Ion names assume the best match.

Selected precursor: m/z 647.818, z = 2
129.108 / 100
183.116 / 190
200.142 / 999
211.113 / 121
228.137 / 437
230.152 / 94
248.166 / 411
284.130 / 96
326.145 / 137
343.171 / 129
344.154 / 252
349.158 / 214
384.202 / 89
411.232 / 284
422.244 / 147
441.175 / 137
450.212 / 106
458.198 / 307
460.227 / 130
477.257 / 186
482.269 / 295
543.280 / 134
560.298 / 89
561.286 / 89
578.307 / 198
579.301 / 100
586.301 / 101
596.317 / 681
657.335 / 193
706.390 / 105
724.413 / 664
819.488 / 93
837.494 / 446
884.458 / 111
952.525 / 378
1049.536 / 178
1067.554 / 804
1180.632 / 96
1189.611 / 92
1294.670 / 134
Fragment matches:
248.166	y(2)
411.232	y(3)
482.269	y(4)
596.317	y(5)
724.413	y(6)
837.494	y(7)
952.525	y(8)
1067.554	y(9)
1180.632	y(10)
228.137	b(2)
343.171	b(3)
458.198	b(4)
884.458	b(8)
230.152	y(2)-H2O
578.307	y(5)-H2O
579.301	y(5)-NH3
706.390	y(6)-H2O
819.488	y(7)-H2O
1049.536	y(9)-H2O
211.113	b(2)-NH3
326.145	b(3)-NH3
441.175	b(4)-NH3
200.142	a(2)
1294.670	precursor
344.154	int. LDD
349.158	int. NAY
450.212	int. NAYT
477.257	int. KNAY
Best hit: NLDDIKNAYTK
Estimated probability: 99%
Modifications: none
Chemical formula: C56H91N15O20
Cleavages seen: 9 of 10
Species: Sparus aurata
Observed mass: 1293.621 Da

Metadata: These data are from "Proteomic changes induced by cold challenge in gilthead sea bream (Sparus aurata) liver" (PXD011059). The sample material stems from Sparus aurata. Sample details: material: liver (pool of three fish); time: t0 (start, 18 °C); medium: experimental feed formulation; setting: recirculating aquaculture system tanks; extract: urea/thiourea/CHAPS protein extract, filter-aided tryptic digest. Proteins were proteolysed with trypsin. The measurements were made on Q-Tof Ultima.